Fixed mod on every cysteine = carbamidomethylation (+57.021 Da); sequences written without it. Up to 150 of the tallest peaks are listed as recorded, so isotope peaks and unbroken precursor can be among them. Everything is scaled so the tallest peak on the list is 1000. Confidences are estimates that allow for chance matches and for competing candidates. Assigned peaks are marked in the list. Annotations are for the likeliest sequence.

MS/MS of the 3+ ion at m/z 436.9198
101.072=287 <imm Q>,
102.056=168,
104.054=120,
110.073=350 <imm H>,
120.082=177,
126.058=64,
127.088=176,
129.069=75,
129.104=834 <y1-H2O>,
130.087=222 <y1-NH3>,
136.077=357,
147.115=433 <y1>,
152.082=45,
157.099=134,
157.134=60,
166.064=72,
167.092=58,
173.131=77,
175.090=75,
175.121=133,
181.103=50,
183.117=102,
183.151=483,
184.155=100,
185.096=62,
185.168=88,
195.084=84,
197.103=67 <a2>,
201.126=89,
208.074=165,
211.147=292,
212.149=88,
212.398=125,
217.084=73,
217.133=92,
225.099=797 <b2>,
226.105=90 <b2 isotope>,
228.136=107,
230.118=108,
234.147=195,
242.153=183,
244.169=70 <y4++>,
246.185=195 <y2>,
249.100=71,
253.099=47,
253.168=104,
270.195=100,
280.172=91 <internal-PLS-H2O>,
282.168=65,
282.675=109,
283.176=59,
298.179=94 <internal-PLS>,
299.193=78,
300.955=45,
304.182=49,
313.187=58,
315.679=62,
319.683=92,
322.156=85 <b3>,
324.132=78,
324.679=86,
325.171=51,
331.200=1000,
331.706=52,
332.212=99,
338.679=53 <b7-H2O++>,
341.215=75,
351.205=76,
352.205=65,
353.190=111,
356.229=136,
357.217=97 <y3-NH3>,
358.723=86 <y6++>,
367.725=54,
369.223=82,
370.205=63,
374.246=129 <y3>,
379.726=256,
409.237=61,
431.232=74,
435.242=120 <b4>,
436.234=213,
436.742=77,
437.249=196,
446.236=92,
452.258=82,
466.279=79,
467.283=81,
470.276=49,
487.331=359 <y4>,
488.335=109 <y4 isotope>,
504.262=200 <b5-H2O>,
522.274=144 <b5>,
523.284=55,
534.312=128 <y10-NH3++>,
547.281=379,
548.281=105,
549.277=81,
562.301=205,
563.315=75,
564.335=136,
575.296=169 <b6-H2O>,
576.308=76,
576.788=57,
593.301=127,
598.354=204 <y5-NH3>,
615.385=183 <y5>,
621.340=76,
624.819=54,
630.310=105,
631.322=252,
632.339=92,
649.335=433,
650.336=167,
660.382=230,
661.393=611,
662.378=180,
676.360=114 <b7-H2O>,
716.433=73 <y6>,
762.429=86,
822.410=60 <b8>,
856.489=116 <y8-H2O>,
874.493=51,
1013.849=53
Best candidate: SHPLSATQIQVK
Match confidence: 99%
Runners-up: none in contention
Modifications: none
Elemental formula: C57H97N17O18
Calculated mass: 1307.7197 Da
Precursor mass error: +13.6 ppm
Matched intensity: 33%
Cleavages seen: 10 of 11
Species: Homo sapiens
Neutral mass: 1307.738 Da
Specificity: one end was not made by the enzyme
Order not fixed by the main ion series: S1-H2

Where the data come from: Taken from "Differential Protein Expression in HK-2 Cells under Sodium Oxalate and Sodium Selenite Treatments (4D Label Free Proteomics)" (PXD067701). Organism(s): Homo sapiens. Experimental condition: strain: HK-2; material: cells. Proteolysis was carried out with trypsin. Tandem mass spectra were obtained on Q Exactive by means of HCD fragmentation.